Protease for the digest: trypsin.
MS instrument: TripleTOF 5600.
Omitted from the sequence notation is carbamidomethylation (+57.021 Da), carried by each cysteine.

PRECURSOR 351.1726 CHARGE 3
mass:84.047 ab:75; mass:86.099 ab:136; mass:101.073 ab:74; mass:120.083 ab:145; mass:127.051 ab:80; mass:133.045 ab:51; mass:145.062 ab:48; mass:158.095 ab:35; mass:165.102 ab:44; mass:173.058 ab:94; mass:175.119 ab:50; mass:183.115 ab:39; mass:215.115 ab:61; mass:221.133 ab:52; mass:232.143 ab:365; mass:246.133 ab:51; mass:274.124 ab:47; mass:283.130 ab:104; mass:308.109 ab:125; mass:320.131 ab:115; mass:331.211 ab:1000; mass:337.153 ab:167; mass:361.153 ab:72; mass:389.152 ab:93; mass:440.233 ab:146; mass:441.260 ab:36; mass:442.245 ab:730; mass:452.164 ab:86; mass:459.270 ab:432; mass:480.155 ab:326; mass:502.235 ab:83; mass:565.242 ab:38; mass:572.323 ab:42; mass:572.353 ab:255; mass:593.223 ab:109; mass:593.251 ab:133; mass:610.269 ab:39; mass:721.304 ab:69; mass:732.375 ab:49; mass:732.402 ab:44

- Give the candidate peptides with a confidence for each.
  GDFCIQVGR (confidence 99%)

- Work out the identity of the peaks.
  175.119 [y1]; 232.143 [y2]; 331.211 [y3]; 459.270 [y4]; 572.353 [y5]; 732.375 [y6]; 440.233 [y7++]; 173.058 [b2]; 320.131 [b3]; 480.155 [b4]; 593.251 [b5]; 721.304 [b6]; 158.095 [y1-NH3]; 215.115 [y2-NH3]; 441.260 [y4-H2O]; 442.245 [y4-NH3]; 145.062 [a2]; 452.164 [a4]; 274.124 [int. CI]; 308.109 [int. FC]; 86.099 [Imm-L/I]; 101.073 [Imm-Q]; 120.083 [Imm-F]; 133.045 [Imm-C(cam)]

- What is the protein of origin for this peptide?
  Putative nucleoside diphosphate kinase (NME2P1, O60361), residues 91 to 99; it is shared, with other genes numbering 2.

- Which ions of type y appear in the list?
  y1, y2, y3, y4, y5, y6 and y7.

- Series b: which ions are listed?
  b2, b3, b4, b5 and b6.

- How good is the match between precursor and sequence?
  By calculation the m/z is 351.1712, which means an error of +4.1 ppm.